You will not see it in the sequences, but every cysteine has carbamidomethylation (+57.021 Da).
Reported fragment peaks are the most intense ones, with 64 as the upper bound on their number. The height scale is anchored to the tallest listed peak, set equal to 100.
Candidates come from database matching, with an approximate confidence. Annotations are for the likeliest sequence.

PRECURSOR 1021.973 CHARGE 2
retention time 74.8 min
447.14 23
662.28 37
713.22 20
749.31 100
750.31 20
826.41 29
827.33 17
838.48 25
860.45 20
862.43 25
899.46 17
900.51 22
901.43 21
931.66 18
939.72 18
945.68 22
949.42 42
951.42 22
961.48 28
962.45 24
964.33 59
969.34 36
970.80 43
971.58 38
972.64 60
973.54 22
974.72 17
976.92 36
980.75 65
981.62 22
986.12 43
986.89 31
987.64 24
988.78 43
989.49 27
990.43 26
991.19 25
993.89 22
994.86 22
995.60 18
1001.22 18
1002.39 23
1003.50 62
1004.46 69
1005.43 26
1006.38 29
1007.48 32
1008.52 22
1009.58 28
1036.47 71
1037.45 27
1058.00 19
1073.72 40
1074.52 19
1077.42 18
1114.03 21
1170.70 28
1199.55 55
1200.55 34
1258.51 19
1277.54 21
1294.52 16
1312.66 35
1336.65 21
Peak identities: 447.14 -> y4 | 662.28 -> y6 | 749.31 -> y7 | 862.43 -> y8 | 949.42 -> y9 | 1036.47 -> y10 | 1199.55 -> y11 | 1312.66 -> y12 | 1007.48 -> b8 | 1294.52 -> b11 | 713.22 -> b6-H2O | 826.41 -> b7-H2O | 989.49 -> b8-H2O | 1077.42 -> b9-NH3 | 1277.54 -> b11-NH3 | 750.31 -> y7 isotope | 1008.52 -> b8 isotope | 1037.45 -> y10 isotope | 1200.55 -> y11 isotope
Interpretation: EDMLNQLYSSISSQSNAR
How sure: 99%
PTMs: none | Elemental formula: C83H135N25O33S | Precursor neutral mass: 2041.931 Da | Residues whose order the peaks leave open: E1-Q6, S13-Q14, S15-R18

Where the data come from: The protease here was trypsin. The spectra were recorded with CID fragmentation. Fragments were measured at unit resolution, so match them within 0.5 m/z.